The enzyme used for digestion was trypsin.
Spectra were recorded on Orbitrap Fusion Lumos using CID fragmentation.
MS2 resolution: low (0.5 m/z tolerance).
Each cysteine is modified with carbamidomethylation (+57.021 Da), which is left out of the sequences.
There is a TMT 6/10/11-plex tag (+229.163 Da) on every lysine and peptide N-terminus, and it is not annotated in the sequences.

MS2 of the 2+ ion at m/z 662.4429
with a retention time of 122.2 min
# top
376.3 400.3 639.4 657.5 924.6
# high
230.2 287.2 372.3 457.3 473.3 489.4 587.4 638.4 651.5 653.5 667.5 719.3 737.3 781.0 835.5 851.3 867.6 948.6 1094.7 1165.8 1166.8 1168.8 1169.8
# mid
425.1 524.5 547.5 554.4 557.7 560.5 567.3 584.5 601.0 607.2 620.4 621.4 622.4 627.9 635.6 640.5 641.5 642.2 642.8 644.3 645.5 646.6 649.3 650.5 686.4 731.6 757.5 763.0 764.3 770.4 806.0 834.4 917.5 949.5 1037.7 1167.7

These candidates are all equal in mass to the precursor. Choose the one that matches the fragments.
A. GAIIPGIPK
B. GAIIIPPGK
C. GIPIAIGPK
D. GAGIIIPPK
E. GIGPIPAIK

Candidate E: GIGPIPAIK. b and y ions with a match: 7 for A, 5 for B, 8 for C, 7 for D and 16 for E.

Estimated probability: 99%
Labelled peaks: b1 = 287.2, a2 = 372.3, y1 = 376.3, b2 = 400.3, b3 = 457.3, y2 = 489.4, b4 = 554.4, y3 = 560.5, parent-18^2+ = 653.5, y4 = 657.5, b5 = 667.5, y5 = 770.4, b7 = 835.5, y6 = 867.6, y7 = 924.6, b8 = 948.6, b8 isotope = 949.5, y8 = 1037.7